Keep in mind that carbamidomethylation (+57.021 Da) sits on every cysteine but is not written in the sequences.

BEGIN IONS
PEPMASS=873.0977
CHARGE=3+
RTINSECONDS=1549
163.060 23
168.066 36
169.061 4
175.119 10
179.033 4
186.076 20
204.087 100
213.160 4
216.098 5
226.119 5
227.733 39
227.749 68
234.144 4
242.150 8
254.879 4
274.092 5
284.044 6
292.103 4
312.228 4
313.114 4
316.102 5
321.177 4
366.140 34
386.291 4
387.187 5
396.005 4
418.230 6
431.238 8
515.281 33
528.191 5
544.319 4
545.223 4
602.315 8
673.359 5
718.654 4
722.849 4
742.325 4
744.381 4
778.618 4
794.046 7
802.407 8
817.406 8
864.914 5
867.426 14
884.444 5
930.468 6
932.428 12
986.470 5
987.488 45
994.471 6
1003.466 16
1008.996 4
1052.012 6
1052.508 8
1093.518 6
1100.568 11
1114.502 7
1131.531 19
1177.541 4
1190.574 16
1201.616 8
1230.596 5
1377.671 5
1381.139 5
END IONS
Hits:
  LKNPSNQVSGQSFVQADSQSPPSSK [90%]
Labelled peaks: y2 234.144, y3 321.177, y4 418.230, y5 515.281, y6 602.315, y8 817.406, parent-NH3+++ 867.426, y9 932.428, y10 1003.466, b20++ 1052.012, b20++ isotope 1052.508, y11-NH3 1114.502, y11 1131.531, y12 1230.596, y13 1377.671
Probably co-isolated: LSDDNTIGQEEIQQR/2 at m/z 873.42, with y1 175.119, y3 431.238, y4 544.319, b5 545.223, y5 673.359, y6 802.407, y7 930.468, y8 987.488, y9 1100.568, y10 1201.616

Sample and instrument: Digestion was done with trypsin. Fragmentation used: HCD.